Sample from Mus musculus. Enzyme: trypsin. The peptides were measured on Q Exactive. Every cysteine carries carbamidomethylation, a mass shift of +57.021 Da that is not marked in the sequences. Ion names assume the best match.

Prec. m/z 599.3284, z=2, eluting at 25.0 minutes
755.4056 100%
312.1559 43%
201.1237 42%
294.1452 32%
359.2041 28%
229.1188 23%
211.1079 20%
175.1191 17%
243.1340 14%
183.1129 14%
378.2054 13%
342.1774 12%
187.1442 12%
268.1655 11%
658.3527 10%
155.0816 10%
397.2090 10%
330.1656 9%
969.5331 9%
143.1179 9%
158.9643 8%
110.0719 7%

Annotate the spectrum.
175.12 [y1+]; 359.20 [y3+]; 658.35 [y6+]; 755.41 [y7+]; 378.21 [y7++]; 969.53 [y9+]; 229.12 [b2+]; 330.17 [b3+]; 342.18 [y3-NH3+]; 211.11 [b2-H2O+]; 312.16 [b3-H2O+]; 201.12 [a2+]; 155.08 [internal-PG]; 243.13 [internal-LE]; 268.17 [internal-IPG]; 397.21 [internal-PGLE]

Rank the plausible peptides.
{"EVTIPGLEPSR": "very strong"}

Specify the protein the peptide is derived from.
Tenascin XB (Tnxb, A0A5F8MPH8), residues 1952 to 1962 (shared; other genes: 1).

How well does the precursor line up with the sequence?
The m/z calculates to 599.3273, so the error is +1.8 ppm.

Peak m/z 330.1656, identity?
At m/z 330.1656 the ion is b3+, which denotes the first 3 residues (EVT), charge 1+.

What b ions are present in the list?
b2 and b3.